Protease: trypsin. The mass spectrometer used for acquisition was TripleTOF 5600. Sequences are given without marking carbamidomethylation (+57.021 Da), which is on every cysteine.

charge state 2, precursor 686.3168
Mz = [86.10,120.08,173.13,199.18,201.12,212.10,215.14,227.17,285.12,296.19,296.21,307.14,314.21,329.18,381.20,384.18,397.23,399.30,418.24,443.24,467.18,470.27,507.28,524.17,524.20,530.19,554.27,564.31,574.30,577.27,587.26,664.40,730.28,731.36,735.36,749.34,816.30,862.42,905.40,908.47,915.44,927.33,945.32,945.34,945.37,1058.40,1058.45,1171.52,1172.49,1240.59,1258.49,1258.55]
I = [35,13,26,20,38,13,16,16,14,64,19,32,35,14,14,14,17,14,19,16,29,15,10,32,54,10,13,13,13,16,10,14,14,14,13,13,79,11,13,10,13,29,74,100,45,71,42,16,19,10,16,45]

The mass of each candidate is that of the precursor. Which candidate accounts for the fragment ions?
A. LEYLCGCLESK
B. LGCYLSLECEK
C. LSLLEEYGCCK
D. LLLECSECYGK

C
How many b and y ions match? 1 for A, 1 for B, 9 for C and 1 for D.

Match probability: 0.99
Ion assignments: 86.10 (immonium L/I), 173.13 (a2), 201.12 (b2), 296.19 (b3-H2O), 307.14 (y2), 314.21 (b3), 467.18 (y3), 524.20 (y4), 816.30 (y6), 927.33 (y7-H2O), 945.34 (y7), 1171.52 (y9), 1258.55 (y10)